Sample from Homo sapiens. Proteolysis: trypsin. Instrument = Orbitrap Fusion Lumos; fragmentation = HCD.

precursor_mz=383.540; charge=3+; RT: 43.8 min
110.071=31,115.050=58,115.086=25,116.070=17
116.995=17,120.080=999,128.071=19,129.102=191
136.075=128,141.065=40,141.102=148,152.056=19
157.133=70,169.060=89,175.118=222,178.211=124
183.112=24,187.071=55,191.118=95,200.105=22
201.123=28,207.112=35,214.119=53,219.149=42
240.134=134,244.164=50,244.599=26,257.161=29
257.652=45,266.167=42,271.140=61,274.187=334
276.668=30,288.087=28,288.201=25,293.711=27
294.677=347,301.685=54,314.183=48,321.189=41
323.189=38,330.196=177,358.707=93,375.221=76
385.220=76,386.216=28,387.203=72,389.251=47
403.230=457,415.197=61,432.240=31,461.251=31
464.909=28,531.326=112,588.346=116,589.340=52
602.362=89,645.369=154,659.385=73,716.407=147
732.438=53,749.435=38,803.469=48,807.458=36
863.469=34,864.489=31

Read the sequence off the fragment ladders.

The precursor's neutral mass is 1147.598 Da, given m/z 383.540 and charge 3+.

Reading the y ions from the C-terminus, with water plus a proton (19.018) as the start:
y1 175.118: +156.100 = R
y2 274.187: +99.069 = V
y3 403.230: +129.043 = E
y ion 645.369: +242.139 = a gap that could be E + L/I, or K + N
y ion 716.407: +71.038 = A
y ion 863.469: +147.062 = F
Spacing between the final y ion and MH+: 285.14 = a gap that could be E + R, or V + W

These steps get as far as <285.14>FA<242.139>EVR, leaving the gaps open.

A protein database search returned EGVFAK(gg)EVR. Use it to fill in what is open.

285.14 = EGV (calculated 285.132)
242.139 = K(gg) (calculated 242.138)
The peptide's calculated mass is 1147.599 Da.

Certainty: secure, 99%
Matched peaks: F immonium = 120.080, b_2-H2O = 169.060, y_1 = 175.118, b_2 = 187.071, y_2-NH3 = 257.161, y_2 = 274.187, y_4-H2O^2 = 314.183, y_4^2 = 323.189, y_5^2 = 358.707, y_3-H2O = 385.220, y_3 = 403.230, b_4-H2O = 415.197, y_6^2 = 432.240, int. FAK(gg) = 461.251, y_4 = 645.369, y_5 = 716.407, y_6 = 863.469